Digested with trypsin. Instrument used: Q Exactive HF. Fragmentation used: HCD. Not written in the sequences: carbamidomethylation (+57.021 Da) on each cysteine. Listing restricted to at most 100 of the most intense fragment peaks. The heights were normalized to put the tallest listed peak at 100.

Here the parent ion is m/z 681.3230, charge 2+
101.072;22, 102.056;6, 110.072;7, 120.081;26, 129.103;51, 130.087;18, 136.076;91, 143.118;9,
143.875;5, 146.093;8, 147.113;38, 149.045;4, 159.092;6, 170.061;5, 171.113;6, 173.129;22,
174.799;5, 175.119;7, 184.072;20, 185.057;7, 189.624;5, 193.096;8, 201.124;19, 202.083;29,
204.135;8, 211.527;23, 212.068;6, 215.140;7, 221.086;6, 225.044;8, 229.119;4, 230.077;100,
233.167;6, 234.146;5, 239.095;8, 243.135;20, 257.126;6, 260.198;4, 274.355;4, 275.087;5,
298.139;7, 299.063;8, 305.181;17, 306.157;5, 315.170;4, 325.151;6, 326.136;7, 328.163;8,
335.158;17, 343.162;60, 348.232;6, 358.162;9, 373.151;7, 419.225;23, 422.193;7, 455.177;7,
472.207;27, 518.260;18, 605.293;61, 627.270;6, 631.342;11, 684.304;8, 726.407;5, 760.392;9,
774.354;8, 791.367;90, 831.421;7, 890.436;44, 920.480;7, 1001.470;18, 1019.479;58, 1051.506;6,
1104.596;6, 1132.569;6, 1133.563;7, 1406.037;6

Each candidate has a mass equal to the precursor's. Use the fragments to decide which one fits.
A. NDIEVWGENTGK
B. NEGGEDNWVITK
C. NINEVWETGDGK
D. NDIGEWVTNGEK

A, peptide NDIEVWGENTGK.

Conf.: 0.99
Explained peaks:
147.113  y1
204.135  y2
305.181  y3
419.225  y4
605.293  y6
791.367  y7
890.436  y8
1019.479  y9
1132.569  y10
230.077  b2
343.162  b3
472.207  b4
129.103  y1-18
130.087  y1-17
774.354  y7-17
1001.470  y9-18
212.068  b2-18
325.151  b3-18
326.136  b3-17
455.177  b4-17
202.083  a2
315.170  a3
201.124  internal DI-28
215.140  internal IE-28
229.119  internal DI
243.135  internal IE
358.162  internal DIE
373.151  internal WGE
102.056  imm. E
159.092  imm. W
1133.563  y10 iso1